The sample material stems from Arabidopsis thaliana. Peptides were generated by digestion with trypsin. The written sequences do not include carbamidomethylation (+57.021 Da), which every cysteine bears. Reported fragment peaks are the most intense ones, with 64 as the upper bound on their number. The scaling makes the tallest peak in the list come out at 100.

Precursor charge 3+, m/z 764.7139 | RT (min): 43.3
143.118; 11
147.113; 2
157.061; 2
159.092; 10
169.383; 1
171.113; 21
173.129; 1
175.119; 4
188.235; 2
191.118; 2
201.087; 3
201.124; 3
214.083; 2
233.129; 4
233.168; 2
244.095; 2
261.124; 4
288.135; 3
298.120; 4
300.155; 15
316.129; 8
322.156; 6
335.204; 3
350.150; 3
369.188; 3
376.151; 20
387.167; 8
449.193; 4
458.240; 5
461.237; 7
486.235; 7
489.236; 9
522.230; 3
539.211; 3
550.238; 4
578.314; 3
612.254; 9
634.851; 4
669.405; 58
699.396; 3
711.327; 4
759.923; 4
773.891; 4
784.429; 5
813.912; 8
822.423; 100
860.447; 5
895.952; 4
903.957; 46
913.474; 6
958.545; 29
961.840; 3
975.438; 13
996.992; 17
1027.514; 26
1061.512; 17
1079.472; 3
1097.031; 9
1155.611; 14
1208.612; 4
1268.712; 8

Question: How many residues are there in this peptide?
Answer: Residue count: 19.

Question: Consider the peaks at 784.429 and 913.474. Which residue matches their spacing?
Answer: A gap of 129.045 fits glutamate (E), residue mass 129.043.

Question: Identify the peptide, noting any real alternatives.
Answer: {"VAEWYPYDIKNEDPNVLAR": "99%"}

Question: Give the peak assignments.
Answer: a2 at 143.118; Imm-W at 159.092; b2 at 171.113; y1 at 175.119; AE internal at 201.087; YP-CO internal at 233.129; YP internal at 261.124; EW-CO internal at 288.135; EW-H2O internal at 298.120; b3 at 300.155; EW internal at 316.129; WY-CO internal at 322.156; y6++ at 335.204; WY internal at 350.150; PYD internal at 376.151; AEW internal at 387.167; a4 at 458.240; b4 at 486.235; PYDI internal at 489.236; YPYD internal at 539.211; y10++ at 578.314; y11++ at 634.851; y6 at 669.405; y13++ at 773.891; y7 at 784.429; y14-NH3++ at 813.912; y14++ at 822.423; y15++ at 903.957; y8 at 913.474; y16++ at 996.992; y9 at 1027.514; y17++ at 1061.512; y18++ at 1097.031; y10 at 1155.611; y11 at 1268.712

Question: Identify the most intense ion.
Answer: What appears at m/z 822.423 is y14++, namely the last 14 residues (PYDIKNEDPNVLAR), charge 2+.

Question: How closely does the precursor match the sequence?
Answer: By calculation the m/z is 764.7147, which means an error of -1.0 ppm.

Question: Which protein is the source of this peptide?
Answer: Small ribosomal subunit protein mS33 (C24_LOCUS24522, A0A5S9YBM0), residues 111 to 129 (not unique: other genes encoding it, 3).